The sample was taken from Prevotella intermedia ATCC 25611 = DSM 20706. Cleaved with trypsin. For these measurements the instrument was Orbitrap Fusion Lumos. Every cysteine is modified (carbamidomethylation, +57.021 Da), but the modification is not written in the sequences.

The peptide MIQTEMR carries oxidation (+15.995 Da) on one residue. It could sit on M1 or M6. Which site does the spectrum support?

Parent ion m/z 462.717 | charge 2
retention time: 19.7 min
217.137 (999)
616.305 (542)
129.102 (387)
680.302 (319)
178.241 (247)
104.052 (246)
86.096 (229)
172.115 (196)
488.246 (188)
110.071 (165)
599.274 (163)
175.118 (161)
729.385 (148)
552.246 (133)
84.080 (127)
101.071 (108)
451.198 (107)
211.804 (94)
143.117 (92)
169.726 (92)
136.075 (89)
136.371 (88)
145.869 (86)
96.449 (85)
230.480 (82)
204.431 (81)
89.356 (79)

M6 accounts for y_3 at 451.198, y_4 at 552.246 and y_5 at 680.302, which M1 cannot do. The site is M6, that is, MIQTEM[+15.9949]R.

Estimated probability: 0.99
Annotation: y_1 (175.118), y_3 (451.198), y_4 (552.246), y_5 (680.302), y_4-CH4SO (488.246), y_5-CH4SO (616.305), y_6-CH4SO (729.385), a_2 (217.137), immonium L/I (86.096), immonium Q (101.071), immonium M (104.052)